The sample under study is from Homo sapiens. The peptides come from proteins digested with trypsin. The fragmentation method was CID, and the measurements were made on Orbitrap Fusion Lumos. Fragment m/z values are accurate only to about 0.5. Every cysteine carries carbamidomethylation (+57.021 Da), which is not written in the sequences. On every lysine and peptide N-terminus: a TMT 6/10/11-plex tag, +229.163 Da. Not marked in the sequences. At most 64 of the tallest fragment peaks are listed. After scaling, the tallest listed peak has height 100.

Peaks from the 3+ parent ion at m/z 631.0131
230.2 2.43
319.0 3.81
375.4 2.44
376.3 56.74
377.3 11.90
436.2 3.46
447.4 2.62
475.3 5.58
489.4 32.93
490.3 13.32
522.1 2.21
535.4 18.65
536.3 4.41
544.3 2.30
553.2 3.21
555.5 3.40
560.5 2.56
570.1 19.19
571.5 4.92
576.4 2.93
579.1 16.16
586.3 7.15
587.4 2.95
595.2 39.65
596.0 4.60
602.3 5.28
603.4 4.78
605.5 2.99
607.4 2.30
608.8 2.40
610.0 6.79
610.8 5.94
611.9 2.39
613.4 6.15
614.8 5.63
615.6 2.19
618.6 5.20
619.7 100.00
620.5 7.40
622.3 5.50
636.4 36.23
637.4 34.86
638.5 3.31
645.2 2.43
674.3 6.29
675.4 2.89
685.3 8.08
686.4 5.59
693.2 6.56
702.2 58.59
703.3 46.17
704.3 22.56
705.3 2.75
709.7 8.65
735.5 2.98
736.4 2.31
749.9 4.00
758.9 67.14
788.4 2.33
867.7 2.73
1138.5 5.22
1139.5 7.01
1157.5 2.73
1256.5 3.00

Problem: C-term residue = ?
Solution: Lysine (K)

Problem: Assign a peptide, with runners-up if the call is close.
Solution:
  EDGATPPDGSVFIK: 99%

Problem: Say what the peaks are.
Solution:
376.3: y1
377.3: y1 isotope
489.4: y2
490.3: y2 isotope
535.4: b9++
579.1: b10++
595.2: y9++
602.3: b4
619.7: b11-H2O++
636.4: y3
685.3: b5-H2O
702.2: b12++
709.7: y12++
735.5: y4
1138.5: b10-H2O